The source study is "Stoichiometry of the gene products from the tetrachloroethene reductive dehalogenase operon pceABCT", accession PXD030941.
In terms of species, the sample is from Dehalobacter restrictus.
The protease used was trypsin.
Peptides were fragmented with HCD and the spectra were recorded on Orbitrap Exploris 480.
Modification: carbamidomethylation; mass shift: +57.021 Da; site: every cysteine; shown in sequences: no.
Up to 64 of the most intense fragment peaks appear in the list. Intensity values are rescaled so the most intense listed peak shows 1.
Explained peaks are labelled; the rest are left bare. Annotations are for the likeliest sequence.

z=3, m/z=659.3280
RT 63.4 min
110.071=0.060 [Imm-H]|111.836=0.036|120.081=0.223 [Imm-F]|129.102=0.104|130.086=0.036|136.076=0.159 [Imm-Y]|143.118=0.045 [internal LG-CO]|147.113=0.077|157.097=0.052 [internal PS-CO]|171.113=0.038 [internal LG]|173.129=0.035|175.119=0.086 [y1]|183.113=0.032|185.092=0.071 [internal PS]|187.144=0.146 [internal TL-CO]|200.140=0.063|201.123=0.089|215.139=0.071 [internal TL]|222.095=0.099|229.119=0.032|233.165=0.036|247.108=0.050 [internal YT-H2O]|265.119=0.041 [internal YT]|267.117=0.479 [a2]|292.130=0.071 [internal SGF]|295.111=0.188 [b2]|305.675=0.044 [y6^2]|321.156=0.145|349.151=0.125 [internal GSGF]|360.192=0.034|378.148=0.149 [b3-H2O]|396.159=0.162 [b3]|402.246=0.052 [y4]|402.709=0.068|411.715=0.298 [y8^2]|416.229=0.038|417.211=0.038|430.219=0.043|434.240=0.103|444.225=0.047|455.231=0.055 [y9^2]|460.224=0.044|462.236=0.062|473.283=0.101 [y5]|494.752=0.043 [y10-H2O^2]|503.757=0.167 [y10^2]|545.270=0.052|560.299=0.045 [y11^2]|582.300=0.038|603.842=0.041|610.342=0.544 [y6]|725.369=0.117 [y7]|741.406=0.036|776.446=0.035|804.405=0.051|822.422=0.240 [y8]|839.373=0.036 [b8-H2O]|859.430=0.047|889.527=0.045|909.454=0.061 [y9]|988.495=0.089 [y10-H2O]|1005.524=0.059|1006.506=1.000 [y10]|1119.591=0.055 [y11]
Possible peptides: {"MYTLGSGFIPSPN[Deamidated]HAGGLR": "99%"}
Calculated monoisotopic mass: 1974.9622 Da | Precursor mass error: -0.0 ppm | Intensity explained: 76% | Backbone bonds with an ion: 11 of 18 | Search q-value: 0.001 | Taxon: Dehalobacter restrictus | Neutral mass: 1974.962 Da